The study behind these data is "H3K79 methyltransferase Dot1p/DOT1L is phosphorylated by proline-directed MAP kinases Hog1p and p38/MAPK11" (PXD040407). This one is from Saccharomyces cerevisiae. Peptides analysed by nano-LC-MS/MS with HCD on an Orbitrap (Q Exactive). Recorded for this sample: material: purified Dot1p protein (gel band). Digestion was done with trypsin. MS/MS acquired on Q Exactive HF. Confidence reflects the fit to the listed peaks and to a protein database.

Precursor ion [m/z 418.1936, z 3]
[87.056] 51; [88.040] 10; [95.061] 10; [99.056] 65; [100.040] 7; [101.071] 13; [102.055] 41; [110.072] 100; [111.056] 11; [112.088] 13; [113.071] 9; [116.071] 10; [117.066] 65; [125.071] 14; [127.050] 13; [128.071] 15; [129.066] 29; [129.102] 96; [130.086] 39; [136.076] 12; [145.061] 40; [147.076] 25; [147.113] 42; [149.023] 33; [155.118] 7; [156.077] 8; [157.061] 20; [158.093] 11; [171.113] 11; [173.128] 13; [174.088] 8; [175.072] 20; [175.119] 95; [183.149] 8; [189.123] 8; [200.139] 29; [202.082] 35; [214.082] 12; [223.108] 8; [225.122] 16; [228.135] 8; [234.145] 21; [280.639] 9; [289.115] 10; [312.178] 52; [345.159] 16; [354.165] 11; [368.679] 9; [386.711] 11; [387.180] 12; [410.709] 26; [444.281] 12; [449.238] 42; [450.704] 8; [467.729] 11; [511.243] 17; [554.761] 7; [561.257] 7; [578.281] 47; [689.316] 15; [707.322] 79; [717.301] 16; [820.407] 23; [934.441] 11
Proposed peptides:
#1 GSSSNIEEHHR 0.99
Precursor mass error: -0.2 ppm
Explained intensity: 63%
Bonds covered: 9 of 10
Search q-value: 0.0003
Organism: Saccharomyces cerevisiae
Residues the ladder does not order: G1-S2
Fragment matches: imm(N) = 87.056; imm(E) = 102.055; imm(H) = 110.072; imm(R-NH3) = 112.088; a2 = 117.066; b2-H2O = 127.050; b2 = 145.061; int(SS-CO) = 147.076; int(SS-H2O) = 157.061; y1-NH3 = 158.093; int(SN-CO) = 174.088; int(SS) = 175.072; y1 = 175.119; int(NI-CO) = 200.139; int(SN) = 202.082; b3-H2O = 214.082; y3++ = 225.122; int(NI) = 228.135; y4-H2O++ = 280.639; int(SSN) = 289.115; y2 = 312.178; y5-H2O++ = 345.159; y5++ = 354.165; y6++ = 410.709; y3 = 449.238; y7++ = 467.729; y8++ = 511.243; y9++ = 554.761; y4-NH3 = 561.257; y4 = 578.281; y5-H2O = 689.316; y5 = 707.322; y6 = 820.407